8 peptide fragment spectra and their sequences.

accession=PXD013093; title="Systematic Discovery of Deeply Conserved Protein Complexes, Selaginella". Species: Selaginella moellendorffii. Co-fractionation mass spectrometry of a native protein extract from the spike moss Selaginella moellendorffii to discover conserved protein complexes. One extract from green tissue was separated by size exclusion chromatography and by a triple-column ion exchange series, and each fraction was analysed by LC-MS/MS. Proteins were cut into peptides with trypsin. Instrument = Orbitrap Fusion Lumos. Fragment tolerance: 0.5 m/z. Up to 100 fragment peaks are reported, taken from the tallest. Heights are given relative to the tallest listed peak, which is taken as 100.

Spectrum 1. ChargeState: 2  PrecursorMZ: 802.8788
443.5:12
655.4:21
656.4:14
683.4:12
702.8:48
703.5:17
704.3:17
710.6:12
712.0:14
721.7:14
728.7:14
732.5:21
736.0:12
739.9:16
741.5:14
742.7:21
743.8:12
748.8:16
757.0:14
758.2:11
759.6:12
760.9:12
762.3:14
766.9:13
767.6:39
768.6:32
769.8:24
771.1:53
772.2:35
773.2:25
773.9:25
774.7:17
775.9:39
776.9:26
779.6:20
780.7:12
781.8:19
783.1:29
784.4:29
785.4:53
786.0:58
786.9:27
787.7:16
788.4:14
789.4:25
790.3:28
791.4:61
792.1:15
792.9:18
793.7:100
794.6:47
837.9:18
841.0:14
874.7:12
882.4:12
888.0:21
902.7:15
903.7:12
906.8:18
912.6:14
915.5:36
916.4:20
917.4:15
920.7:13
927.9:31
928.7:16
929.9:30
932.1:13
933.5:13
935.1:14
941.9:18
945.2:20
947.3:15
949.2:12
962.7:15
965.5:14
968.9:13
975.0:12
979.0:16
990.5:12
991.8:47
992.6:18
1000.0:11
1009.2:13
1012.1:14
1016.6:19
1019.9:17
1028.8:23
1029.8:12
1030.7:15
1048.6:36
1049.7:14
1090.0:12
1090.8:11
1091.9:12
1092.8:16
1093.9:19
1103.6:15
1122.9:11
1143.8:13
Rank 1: LEGYNLFLDM[Oxidation]M[Oxidation]AR [0.85] / none of these [0.15]
Theoretical neutral mass: 1603.7375 Da
Explained intensity: 9%
Interpreted peaks:
* 655.4 = y(5)
* 793.7 = parent-H2O²⁺
* 915.5 = y(7)
* 916.4 = y(7)+i
* 933.5 = b(8)-NH3

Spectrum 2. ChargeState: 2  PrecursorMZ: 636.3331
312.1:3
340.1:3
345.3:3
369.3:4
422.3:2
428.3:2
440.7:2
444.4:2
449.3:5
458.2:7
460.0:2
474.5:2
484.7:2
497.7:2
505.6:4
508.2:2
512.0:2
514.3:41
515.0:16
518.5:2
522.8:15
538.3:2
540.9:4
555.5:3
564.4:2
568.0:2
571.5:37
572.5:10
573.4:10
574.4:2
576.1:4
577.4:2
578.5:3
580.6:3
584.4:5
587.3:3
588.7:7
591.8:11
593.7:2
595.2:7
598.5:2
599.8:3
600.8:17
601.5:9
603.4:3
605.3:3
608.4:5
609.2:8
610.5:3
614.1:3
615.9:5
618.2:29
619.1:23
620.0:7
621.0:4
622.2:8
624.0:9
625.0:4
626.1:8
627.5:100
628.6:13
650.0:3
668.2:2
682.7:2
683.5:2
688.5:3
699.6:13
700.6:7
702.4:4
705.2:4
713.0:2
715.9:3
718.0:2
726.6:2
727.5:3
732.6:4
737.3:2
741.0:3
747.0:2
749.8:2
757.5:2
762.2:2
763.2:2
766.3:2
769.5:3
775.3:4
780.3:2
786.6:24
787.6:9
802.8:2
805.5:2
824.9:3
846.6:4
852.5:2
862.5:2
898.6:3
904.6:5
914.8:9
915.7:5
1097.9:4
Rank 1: EDIQSKPEAVR [0.99]
Theoretical neutral mass: 1270.6517 Da
Explained intensity: 40%
Interpreted peaks:
* 345.3 = y(3)
* 474.5 = y(4)
* 514.3 = y(9)²⁺
* 555.5 = b(5)-H2O
* 571.5 = y(5)
* 572.5 = y(5)+i
* 627.5 = parent-H2O²⁺
* 699.6 = y(6)
* 700.6 = y(6)+i
* 769.5 = y(7)-NH3
* 786.6 = y(7)
* 787.6 = y(7)+i
* 914.8 = y(8)
* 915.7 = y(8)+i

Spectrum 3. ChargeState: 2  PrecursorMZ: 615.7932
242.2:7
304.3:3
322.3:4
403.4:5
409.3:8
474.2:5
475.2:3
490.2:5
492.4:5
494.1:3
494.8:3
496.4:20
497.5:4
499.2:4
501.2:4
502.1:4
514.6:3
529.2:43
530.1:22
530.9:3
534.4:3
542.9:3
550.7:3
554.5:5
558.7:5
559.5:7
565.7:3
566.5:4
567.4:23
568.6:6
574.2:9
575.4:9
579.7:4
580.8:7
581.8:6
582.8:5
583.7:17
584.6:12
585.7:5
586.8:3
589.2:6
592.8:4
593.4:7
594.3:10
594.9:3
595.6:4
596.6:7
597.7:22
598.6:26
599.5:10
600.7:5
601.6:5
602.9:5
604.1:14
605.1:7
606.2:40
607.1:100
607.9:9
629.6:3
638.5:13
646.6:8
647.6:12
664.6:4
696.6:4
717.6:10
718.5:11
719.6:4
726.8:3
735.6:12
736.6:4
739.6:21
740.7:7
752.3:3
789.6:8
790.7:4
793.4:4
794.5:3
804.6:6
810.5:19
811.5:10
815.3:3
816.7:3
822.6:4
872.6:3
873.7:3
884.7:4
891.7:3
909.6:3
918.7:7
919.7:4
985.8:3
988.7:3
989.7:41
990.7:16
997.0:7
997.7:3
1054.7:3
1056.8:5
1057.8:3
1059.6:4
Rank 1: AYSVATAASSM[Oxidation]R [0.99]
Theoretical neutral mass: 1229.5710 Da
Explained intensity: 32%
Interpreted peaks:
* 403.4 = b(4)-H2O
* 409.3 = y(3)
* 492.4 = b(5)
* 496.4 = y(4)
* 497.5 = y(4)+i
* 567.4 = y(5)
* 568.6 = y(5)+i
* 593.4 = b(6)
* 607.1 = parent-H2O²⁺
* 638.5 = y(6)
* 664.6 = b(7)
* 717.6 = b(8)-H2O
* 735.6 = b(8)
* 736.6 = b(8)+i
* 739.6 = y(7)
* 740.7 = y(7)+i
* 804.6 = b(9)-H2O
* 810.5 = y(8)
* 811.5 = y(8)+i

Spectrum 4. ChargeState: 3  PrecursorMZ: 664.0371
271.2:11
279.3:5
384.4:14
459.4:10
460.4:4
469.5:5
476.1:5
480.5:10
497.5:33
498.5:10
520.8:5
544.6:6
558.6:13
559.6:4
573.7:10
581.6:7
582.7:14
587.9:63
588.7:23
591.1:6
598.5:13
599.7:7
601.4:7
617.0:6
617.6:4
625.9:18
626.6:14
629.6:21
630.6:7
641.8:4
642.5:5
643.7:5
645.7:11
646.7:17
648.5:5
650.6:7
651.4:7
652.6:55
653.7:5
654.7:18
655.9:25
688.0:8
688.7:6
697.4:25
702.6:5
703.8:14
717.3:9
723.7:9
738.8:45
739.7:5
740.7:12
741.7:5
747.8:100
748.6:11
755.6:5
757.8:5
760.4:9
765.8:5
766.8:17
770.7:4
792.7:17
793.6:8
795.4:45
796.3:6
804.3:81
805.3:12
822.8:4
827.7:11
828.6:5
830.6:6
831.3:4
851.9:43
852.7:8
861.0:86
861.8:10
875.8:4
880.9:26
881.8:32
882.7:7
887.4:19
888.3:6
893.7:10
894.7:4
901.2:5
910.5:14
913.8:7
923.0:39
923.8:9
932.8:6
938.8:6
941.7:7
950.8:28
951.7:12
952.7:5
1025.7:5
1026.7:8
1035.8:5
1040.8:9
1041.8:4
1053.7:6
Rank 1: GNVLITAASGGVGTYAVQLAK [0.99]
Theoretical neutral mass: 1989.0895 Da
Explained intensity: 54%
Interpreted peaks:
* 271.2 = b(3)
* 384.4 = b(4)
* 459.4 = y(4)
* 460.4 = y(4)+i
* 480.5 = b(5)-NH3
* 497.5 = b(5)
* 498.5 = b(5)+i
* 558.6 = y(5)
* 559.6 = y(5)+i
* 573.7 = y(12)-H2O²⁺
* 582.7 = y(12)²⁺
* 598.5 = b(6)
* 625.9 = y(13)²⁺
* 629.6 = y(6)
* 630.6 = y(6)+i
* 652.6 = y(14)-H2O²⁺ or b(7)-NH3
* 697.4 = y(15)²⁺
* 717.3 = b(16)²⁺
* 740.7 = b(8)
* 741.7 = b(8)+i
* 747.8 = y(16)²⁺
* 766.8 = b(17)²⁺
* 792.7 = y(7)
* 793.6 = y(7)+i
* 804.3 = y(17)²⁺
* 827.7 = b(9)
* 828.6 = b(9)+i
* 830.6 = b(18)²⁺
* 861.0 = y(18)²⁺
* 887.4 = b(19)²⁺
* 893.7 = y(8)
* 894.7 = y(8)+i
* 910.5 = y(19)²⁺
* 923.0 = b(20)²⁺
* 941.7 = b(11)
* 950.8 = y(9)
* 951.7 = y(9)+i
* 1040.8 = b(12)
* 1041.8 = b(12)+i

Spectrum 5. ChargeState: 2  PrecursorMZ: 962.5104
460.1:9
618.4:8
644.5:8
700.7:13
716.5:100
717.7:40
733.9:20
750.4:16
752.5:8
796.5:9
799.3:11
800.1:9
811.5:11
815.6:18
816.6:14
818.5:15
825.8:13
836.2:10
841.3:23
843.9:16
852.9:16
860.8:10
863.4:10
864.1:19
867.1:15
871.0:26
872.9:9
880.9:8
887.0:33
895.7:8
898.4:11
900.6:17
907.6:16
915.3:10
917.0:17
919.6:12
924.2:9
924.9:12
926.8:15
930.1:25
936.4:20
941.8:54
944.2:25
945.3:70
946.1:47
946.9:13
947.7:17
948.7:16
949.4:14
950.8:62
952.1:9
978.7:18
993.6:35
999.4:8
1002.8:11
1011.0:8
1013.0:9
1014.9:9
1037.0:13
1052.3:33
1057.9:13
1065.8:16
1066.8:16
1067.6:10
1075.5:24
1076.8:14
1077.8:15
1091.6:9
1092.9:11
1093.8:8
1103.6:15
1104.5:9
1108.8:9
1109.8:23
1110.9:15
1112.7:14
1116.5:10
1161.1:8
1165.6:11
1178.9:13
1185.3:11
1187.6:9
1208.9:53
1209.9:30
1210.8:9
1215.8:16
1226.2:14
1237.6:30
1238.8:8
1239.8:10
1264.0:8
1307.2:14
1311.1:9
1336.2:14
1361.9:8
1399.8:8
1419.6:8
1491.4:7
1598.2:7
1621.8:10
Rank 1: DLIQEFLSYVPTETLR [0.85] / none of these [0.15]
Theoretical neutral mass: 1922.9989 Da
Explained intensity: 17%
From protein: Uncharacterized protein (SELMODRAFT_442491, D8RTV1)
Location: 274-289
Protein's organism: Selaginella moellendorffii
Interpreted peaks:
* 716.5 = y(6)
* 815.6 = y(7)
* 978.7 = y(8)
* 1065.8 = y(9)
* 1091.6 = b(9)-H2O
* 1109.8 = b(9)
* 1110.9 = b(9)+i
* 1178.9 = y(10)
* 1208.9 = b(10)
* 1209.9 = b(10)+i

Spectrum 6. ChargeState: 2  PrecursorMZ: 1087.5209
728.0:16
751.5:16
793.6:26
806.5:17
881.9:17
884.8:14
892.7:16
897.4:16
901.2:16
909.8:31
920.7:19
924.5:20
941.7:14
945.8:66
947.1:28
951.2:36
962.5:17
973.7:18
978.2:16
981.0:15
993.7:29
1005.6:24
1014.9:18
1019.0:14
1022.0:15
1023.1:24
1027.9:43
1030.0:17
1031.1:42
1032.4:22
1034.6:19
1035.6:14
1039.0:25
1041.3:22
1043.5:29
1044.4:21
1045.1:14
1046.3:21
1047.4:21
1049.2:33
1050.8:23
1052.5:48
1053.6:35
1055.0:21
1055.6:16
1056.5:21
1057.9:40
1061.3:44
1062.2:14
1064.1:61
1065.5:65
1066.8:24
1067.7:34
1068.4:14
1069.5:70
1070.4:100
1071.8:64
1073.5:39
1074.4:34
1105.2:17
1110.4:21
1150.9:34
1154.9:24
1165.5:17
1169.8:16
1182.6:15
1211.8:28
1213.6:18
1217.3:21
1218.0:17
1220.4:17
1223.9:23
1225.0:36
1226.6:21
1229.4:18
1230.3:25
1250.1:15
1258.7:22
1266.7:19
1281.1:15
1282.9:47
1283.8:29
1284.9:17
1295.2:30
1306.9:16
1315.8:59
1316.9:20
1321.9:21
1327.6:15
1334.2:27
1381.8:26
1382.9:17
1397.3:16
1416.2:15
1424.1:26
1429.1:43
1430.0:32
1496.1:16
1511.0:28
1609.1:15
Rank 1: DLVAAGHEVTVMTVGEESSDK [0.90]
Theoretical neutral mass: 2173.0209 Da
Explained intensity: 4%
Interpreted peaks:
* 751.5 = y(7)
* 951.2 = y(9)
* 1381.8 = y(13)
* 1382.9 = y(13)+i

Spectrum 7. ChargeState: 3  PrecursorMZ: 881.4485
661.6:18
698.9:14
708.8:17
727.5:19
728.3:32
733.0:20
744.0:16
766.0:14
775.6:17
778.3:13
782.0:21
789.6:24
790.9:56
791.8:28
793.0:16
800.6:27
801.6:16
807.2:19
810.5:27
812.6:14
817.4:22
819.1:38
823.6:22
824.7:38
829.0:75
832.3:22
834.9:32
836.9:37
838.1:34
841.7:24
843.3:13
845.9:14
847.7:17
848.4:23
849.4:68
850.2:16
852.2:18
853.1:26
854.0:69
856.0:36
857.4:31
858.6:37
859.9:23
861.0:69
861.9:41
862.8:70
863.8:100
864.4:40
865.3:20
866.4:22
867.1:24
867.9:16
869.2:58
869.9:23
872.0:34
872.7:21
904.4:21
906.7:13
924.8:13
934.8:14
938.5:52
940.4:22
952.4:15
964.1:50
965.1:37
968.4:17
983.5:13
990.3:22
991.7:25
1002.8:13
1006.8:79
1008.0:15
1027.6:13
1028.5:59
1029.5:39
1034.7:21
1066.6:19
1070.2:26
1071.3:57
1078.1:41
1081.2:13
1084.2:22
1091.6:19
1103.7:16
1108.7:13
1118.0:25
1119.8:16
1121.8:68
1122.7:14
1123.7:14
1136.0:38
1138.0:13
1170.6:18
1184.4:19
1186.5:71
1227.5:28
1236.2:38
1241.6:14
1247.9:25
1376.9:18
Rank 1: SAITEEHIGSQLEGSTVQQAVSDKK [0.90]
Theoretical neutral mass: 2641.3195 Da
Explained intensity: 14%
Interpreted peaks:
* 775.6 = y(7)
* 829.0 = y(23)³⁺
* 853.1 = y(16)²⁺
* 934.8 = b(18)²⁺
* 1006.8 = y(19)²⁺
* 1071.3 = y(20)²⁺
* 1103.7 = y(10)
* 1136.0 = y(21)²⁺
* 1186.5 = y(22)²⁺

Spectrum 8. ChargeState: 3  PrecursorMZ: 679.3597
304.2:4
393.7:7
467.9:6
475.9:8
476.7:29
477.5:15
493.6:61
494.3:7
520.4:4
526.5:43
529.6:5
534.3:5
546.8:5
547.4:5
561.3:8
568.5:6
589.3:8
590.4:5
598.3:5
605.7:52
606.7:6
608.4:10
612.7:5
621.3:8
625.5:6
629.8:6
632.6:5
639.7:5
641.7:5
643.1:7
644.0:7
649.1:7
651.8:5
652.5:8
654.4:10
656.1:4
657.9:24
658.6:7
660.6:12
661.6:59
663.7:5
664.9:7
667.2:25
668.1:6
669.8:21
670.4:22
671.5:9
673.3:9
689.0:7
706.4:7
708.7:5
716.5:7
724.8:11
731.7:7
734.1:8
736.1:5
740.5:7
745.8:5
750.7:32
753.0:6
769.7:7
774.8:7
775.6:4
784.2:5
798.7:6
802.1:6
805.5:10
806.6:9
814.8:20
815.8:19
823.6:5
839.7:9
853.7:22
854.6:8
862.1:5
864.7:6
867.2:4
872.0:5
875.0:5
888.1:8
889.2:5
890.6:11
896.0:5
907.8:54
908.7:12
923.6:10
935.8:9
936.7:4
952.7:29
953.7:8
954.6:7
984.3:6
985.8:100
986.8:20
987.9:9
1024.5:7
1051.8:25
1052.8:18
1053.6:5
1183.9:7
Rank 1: M[Oxidation]VSNLYEVVPDILLETGK [0.90]
Theoretical neutral mass: 2035.0547 Da
Explained intensity: 29%
Interpreted peaks:
* 493.6 = y(9)²⁺
* 526.5 = b(9)²⁺
* 660.6 = y(6)
* 853.7 = b(7)
* 854.6 = b(7)+i
* 952.7 = b(8)
* 953.7 = b(8)+i
* 985.8 = y(9)
* 986.8 = y(9)+i
* 1051.8 = b(9)
* 1052.8 = b(9)+i
* 1183.9 = y(11)